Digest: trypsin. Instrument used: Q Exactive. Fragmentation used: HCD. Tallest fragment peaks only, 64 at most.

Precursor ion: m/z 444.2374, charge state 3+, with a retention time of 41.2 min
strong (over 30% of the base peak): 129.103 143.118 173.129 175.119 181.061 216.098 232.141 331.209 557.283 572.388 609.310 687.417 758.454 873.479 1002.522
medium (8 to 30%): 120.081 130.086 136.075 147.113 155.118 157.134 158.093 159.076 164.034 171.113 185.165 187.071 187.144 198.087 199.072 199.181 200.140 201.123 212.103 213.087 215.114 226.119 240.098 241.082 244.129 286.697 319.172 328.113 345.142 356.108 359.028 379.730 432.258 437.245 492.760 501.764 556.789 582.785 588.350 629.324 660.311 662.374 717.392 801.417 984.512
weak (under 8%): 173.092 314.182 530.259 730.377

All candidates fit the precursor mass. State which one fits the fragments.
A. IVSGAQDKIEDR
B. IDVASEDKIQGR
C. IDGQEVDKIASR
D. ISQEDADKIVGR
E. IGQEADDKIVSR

The peptide is ISQEDADKIVGR (D). Compare the matched b and y ions: 2 for A, 3 for B, 2 for C, 14 for D and 3 for E.

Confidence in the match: 99%
Marked peaks:
mz,ion
158.093,y1-NH3
159.076,internal DA-CO
173.129,a2
175.119,y1
187.071,internal DA
198.087,internal SQ-H2O
201.123,b2
215.114,y2-NH3
216.098,internal SQ
232.141,y2
244.129,internal DK
286.697,y5++
314.182,y3-NH3
331.209,y3
345.142,internal SQE
379.730,y7++
437.245,y8++
492.760,y9-H2O++
501.764,y9++
556.789,y10-H2O++
557.283,y10-NH3++
572.388,y5
609.310,y11++
687.417,y6
758.454,y7
873.479,y8
984.512,y9-H2O
1002.522,y9